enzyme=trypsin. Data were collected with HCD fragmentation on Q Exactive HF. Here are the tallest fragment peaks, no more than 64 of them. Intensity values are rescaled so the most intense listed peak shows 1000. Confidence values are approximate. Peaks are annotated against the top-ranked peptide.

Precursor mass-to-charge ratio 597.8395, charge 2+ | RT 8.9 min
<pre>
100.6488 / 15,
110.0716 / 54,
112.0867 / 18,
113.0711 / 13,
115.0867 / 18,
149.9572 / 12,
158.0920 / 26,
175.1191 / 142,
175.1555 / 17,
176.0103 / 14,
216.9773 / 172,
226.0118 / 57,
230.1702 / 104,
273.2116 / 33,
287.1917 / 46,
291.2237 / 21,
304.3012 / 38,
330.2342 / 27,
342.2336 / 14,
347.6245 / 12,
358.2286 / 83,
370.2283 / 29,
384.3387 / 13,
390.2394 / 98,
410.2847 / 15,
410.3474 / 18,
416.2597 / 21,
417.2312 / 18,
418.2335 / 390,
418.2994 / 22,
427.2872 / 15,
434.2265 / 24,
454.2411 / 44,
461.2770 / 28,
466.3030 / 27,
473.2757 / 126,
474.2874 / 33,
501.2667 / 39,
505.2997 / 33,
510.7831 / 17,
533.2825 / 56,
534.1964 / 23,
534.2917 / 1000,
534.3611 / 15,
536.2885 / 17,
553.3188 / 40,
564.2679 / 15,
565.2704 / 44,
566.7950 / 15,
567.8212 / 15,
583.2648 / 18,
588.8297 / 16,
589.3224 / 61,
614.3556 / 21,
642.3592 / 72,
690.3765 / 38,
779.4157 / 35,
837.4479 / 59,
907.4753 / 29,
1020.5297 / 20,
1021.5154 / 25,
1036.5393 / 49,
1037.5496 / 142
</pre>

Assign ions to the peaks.
y1+ +R at 175.1191 | y3+ +QL at 416.2597 | y4+ +H at 553.3188 | y5+ +H at 690.3765 | y6+ +F at 837.4479 | b1+ +[TMT6plex]-Q at 358.2286 | b2+ +F at 505.2997 | b3+ +H at 642.3592 | b4+ +H at 779.4157 | b5+ +Q at 907.4753 | b5++ at 454.2411 | b6++ +L at 510.7831 | y1-NH3+ at 158.0920 | a1+ at 330.2342 | a3+ at 614.3556 | p-H2O++ at 588.8297 | p-NH3++ at 589.3224 | imm(H) at 110.0716 | imm(R-NH3) at 112.0867 | tag ion at 230.1702

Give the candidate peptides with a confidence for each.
{"[TMT6plex]-QFHHQLR": "very high"}

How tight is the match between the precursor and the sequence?
Referenced to the computed m/z of 597.8383, the error is +2.0 ppm.